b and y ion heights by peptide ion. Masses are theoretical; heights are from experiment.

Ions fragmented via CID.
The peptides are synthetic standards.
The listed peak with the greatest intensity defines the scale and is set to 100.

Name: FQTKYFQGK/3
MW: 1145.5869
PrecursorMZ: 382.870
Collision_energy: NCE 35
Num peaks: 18
147.113 1 y1
204.134 2 y2
240.134 2 y4++
253.142 2 b4++
276.134 25 b2
321.666 9 y5++
332.193 4 y3
334.674 2 b5++
377.182 48 b3
385.713 1 y6++
408.208 1 b6++
436.237 100 y7++
472.237 2 b7++
479.261 9 y4
500.267 15 y8++
500.748 11 b8++
505.277 2 b4
642.325 13 y5

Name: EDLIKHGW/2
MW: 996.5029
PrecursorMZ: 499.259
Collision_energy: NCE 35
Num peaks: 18
205.097 19 y1
245.077 26 b2
262.119 42 y2
320.682 5 y5++
358.161 32 b3
368.703 2 b6++
377.224 100 y6++
397.214 24 b7++
399.178 37 y3
434.737 49 y7++
471.245 22 b4
527.273 95 y4
599.340 4 b5
640.357 53 y5
736.399 8 b6
753.441 29 y6
793.420 45 b7
868.468 2 y7

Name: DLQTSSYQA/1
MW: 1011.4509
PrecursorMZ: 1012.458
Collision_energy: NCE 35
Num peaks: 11
357.177 2 b3
381.177 1 y3
458.225 7 b4
468.209 3 y4
545.257 16 b5
555.241 11 y5
632.289 16 b6
656.289 18 y6
784.347 14 y7
795.352 90 b7
923.411 100 b8

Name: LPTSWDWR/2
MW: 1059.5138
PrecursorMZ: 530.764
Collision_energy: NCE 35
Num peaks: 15
211.144 8 b2
312.192 3 b3
331.656 2 y4++
361.198 100 y2
375.172 1 y5++
399.224 4 b4
425.696 7 y6++
474.222 67 y7++
476.225 8 y3
585.303 2 b5
662.305 14 y4
700.330 82 b6
749.337 15 y5
850.384 28 y6
947.437 5 y7

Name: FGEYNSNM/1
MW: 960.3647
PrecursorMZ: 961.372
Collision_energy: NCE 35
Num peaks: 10
334.140 13 b3
351.133 8 y3
465.176 65 y4
497.203 29 b4
611.246 76 b5
628.240 51 y5
698.278 53 b6
757.282 13 y6
812.321 100 b7
814.304 7 y7

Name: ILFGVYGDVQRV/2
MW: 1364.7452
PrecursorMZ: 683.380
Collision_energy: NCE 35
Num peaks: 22
227.175 8 b2
274.187 9 y2
374.244 4 b3
402.246 11 y3
431.265 5 b4
468.251 2 y8++
501.314 8 y4
530.334 44 b5
570.296 85 y10++
616.341 15 y5
624.840 54 b11++
626.838 5 y11++
673.363 50 y6
693.397 12 b6
750.419 6 b7
836.426 100 y7
865.445 5 b8
935.495 10 y8
964.514 8 b9
992.516 25 y9
1092.572 8 b10
1139.584 24 y10

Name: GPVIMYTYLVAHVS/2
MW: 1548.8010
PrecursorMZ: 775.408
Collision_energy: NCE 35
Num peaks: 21
342.177 2 y3
367.234 2 b4
413.214 3 y4
498.274 4 b5
512.283 10 y5
625.367 4 y6
661.338 5 b6
673.352 22 b12++
722.886 18 b13++
746.897 100 y13++
762.385 2 b7
788.430 3 y7
889.478 5 y8
925.449 3 b8
1038.533 10 b9
1052.541 11 y9
1137.601 5 b10
1183.582 9 y10
1208.638 4 b11
1296.666 4 y11
1345.697 4 b12